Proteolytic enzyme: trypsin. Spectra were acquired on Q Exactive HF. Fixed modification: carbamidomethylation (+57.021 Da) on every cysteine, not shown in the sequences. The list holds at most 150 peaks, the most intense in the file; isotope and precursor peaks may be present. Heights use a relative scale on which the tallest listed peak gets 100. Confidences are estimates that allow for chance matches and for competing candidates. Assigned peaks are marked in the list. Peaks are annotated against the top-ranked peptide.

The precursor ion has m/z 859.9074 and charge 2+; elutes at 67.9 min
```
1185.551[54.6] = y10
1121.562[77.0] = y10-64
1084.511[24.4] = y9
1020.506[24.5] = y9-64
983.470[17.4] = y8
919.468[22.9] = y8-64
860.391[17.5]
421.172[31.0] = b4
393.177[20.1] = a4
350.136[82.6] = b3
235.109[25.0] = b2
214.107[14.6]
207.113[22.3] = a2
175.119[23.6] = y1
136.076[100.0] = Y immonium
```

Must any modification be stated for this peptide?
Yes, oxidation on M12.

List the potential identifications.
{"YADALTTADNIM[Oxidation]TFR": 0.99}

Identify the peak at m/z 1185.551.
The peak at m/z 1185.551 belongs to y10, i.e. the last 10 residues (TTADNIMTFR), charge 1+.

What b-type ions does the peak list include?
b2, b3 and b4.

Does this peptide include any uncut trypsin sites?
The peptide contains none.